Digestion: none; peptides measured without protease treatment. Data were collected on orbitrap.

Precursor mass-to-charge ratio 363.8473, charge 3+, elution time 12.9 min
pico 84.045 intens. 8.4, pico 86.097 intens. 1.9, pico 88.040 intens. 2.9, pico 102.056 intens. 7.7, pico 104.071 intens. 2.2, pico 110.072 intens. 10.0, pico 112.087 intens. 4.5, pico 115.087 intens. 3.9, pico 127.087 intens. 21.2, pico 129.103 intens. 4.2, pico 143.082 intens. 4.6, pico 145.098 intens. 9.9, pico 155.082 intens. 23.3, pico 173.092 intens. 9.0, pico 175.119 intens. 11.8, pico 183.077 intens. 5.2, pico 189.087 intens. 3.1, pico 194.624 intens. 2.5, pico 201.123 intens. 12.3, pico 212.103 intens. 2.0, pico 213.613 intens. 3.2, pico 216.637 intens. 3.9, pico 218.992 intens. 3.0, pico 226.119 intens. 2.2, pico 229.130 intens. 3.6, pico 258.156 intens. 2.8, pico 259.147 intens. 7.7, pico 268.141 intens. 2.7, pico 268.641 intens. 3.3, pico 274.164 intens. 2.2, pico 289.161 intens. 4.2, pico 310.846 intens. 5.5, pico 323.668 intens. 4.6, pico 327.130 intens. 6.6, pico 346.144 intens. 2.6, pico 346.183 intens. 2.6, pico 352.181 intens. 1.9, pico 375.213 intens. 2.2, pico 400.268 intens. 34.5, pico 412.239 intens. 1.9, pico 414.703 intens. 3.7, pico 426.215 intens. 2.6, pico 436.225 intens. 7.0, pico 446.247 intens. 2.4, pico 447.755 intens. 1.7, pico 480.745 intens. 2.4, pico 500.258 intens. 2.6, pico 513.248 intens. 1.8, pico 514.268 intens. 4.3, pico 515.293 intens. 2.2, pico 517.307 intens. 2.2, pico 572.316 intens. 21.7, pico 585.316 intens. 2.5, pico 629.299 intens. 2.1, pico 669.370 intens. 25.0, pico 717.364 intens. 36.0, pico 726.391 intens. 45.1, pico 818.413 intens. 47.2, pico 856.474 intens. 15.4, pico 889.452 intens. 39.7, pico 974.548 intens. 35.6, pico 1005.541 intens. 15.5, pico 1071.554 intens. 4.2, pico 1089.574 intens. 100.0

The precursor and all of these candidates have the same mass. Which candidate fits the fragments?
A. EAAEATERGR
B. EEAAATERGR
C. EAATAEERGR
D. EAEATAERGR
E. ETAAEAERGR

C fits best.

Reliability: almost certain
Peak assignments:
y7: 818.413
y8: 889.452
y6: 717.364
y1: 175.119
a2: 173.092
immonium E-H2O: 84.045
y4 2+: 259.147
a1: 102.056
y8-H2O 2+: 436.225
b2-H2O: 183.077
y5 2+: 323.668
immonium R-NH3: 112.087
y4-NH3: 500.258
y3 2+: 194.624
y9 2+: 480.745
y5-NH3: 629.299